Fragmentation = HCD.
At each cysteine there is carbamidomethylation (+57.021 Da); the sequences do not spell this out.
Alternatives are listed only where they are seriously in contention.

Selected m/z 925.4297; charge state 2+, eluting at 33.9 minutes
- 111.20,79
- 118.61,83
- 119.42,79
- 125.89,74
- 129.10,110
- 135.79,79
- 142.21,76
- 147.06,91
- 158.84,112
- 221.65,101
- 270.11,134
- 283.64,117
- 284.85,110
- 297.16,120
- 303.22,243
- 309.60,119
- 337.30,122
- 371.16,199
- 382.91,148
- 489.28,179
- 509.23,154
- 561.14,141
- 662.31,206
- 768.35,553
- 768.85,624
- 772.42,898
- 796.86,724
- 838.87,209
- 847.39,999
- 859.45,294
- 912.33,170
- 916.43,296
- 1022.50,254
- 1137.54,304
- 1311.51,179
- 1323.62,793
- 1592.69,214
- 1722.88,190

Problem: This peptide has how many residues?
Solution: Residues: 17.

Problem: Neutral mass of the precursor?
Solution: It is 1848.845 Da, since (m/z − 1.00728) × 2 gives that value.

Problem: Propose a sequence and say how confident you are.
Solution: GVTGPDGEDYSPWADRK, 0.99

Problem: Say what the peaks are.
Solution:
mz,ion
847.39,y15^2+
772.42,y6
1323.62,y11
796.86,y14^2+
768.85,y13^2+ iso1
768.35,y13^2+
1137.54,y9
916.43,prec-18^2+
859.45,y7
1022.50,y8
303.22,y2
1592.69,y14
838.87,y15-17^2+
662.31,y11^2+
371.16,int(TGPD)
489.28,y4
509.23,b6-18
270.11,int(GPD)
297.16,b4-18
129.10,a2

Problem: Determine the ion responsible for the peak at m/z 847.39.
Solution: mz=847.39; ion=y15^2+; description=the last 15 residues (TGPDGEDYSPWADRK), charge 2+

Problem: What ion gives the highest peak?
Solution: It is y15^2+ at m/z 847.39: the last 15 residues (TGPDGEDYSPWADRK), charge 2+.

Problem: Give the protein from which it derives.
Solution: BAR/IMD domain-containing adapter protein 2 (BAIAP2, Q9UQB8), residues 301 to 317.